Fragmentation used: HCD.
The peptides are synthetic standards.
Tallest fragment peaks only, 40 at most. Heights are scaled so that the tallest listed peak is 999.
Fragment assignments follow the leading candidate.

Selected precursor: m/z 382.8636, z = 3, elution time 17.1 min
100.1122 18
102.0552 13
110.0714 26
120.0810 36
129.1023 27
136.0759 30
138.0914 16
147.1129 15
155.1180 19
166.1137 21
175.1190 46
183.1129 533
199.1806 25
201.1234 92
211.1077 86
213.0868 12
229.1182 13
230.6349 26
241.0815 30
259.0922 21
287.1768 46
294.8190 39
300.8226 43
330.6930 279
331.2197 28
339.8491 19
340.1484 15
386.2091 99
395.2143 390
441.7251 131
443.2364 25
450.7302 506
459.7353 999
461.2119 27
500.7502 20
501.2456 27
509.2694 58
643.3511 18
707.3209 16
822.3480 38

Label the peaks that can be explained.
[(175.1190, "y1"), (331.2197, "y2"), (166.1137, "y2^2"), (230.6349, "y3^2"), (287.1768, "y4^2"), (330.6930, "y5^2"), (395.2143, "y6^2"), (459.7353, "y7^2"), (509.2694, "y8^2"), (339.8491, "y8^3"), (229.1182, "b2"), (443.2364, "y3-NH3"), (643.3511, "y5-NH3"), (386.2091, "y6-H2O^2"), (450.7302, "y7-H2O^2"), (211.1077, "b2-H2O"), (340.1484, "b3-H2O"), (102.0552, "a1"), (201.1234, "a2"), (241.0815, "internal EE-H2O"), (259.0922, "internal EE")]

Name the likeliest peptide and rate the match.
EVEESLERR
Confidence: 99%